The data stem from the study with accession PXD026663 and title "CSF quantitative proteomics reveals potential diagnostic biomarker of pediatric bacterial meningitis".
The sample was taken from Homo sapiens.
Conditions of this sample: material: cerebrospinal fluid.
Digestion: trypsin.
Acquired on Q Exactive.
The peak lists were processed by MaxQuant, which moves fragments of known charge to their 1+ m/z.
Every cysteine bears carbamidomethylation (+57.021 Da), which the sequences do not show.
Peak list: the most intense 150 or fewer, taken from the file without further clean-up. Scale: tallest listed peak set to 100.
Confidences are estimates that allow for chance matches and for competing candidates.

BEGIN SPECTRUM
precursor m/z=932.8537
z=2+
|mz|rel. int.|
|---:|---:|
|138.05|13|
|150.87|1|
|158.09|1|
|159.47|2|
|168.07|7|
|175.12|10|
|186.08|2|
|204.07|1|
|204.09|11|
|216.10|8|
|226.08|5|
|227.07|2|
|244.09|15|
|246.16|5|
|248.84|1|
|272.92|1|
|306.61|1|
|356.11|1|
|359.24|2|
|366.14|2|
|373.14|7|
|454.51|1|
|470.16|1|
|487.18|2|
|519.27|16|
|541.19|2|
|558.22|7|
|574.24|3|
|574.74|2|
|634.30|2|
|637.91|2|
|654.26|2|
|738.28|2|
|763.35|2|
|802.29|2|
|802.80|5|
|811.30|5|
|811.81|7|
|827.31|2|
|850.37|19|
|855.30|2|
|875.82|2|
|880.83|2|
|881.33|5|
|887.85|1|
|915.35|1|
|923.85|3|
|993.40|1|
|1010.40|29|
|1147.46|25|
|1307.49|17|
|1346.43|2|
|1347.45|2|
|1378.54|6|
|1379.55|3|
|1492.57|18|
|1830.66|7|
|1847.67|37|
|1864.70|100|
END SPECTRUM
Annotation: y1 +R = 175.12; y2 +A = 246.16; y3 +L = 359.24; y4 +C = 519.27; y5 +D = 634.30; y6 +E = 763.35; y7 +S = 850.37; y8 +C = 1010.40; y9 +H = 1147.46; y9(2+) = 574.24; y10 +C = 1307.49; y10(2+) = 654.26; y11 +A = 1378.54; y12 +N = 1492.57; y13(2+) +E = 811.30; y14(2+) +E = 875.82; b2 +NE = 244.09; b3 +E = 373.14; b4 +N = 487.18; b5 +A = 558.22; b7 +CH = 855.30; b11 = 1346.43; y1-17 = 158.09; y12-17(2+) = 738.28; y13-18(2+) = 802.29; y13-17(2+) = 802.80; b2-18 = 226.08; b2-17 = 227.07; b3-17 = 356.11; b4-17 = 470.16; b5-17 = 541.19; a2 = 216.10; a7 = 827.31; parent-18(2+) = 923.85; parent = 1864.70; y9(2+)+i = 574.74
Best match: NEENACHCSEDCLAR
P(correct): 99%
Molecular formula: C69H109N25O30S3; Precursor error: -0.3 ppm; Explained intensity: 75%; Bond coverage: 14 of 14; Protein match: Autotaxin (ENPP2, Q13822); Location: 113-127; Taxon: Homo sapiens